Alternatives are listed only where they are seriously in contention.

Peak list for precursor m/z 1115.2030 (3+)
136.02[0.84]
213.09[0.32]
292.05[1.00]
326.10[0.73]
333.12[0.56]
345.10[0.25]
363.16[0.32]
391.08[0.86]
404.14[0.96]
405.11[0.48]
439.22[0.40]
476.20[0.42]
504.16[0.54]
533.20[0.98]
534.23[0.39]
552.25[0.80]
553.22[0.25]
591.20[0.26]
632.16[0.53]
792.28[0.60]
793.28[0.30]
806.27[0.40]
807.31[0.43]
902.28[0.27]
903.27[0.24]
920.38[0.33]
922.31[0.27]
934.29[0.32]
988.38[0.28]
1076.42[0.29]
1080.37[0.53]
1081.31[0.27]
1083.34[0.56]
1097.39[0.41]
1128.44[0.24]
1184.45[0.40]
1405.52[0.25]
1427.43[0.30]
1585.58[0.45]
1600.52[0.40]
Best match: GAYVLSDSEGTPDIILIGTGGETYQC(pam)VEAGEK
Certainty: 40%
Observed mass: 3342.587 Da
Peak labels:
292.05	b3
533.20	y5
404.14	y4
391.08	b4
136.02	Imm-Y
333.12	y3
504.16	b5
1080.37	b11
632.16	y6
807.31	b16-H2O²⁺
476.20	a5
1097.39	y9
806.27	y7
534.23	y5 isotope
934.29	y8
1081.31	b11 isotope
922.31	b9
591.20	b6
1405.52	b14

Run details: Organism: Trichodesmium erythraeum IMS101. Experimental condition: strain: IMS101. Digestion was done with trypsin. Mass spectrometer used: Orbitrap Fusion. Fragment tolerance: 0.5 m/z.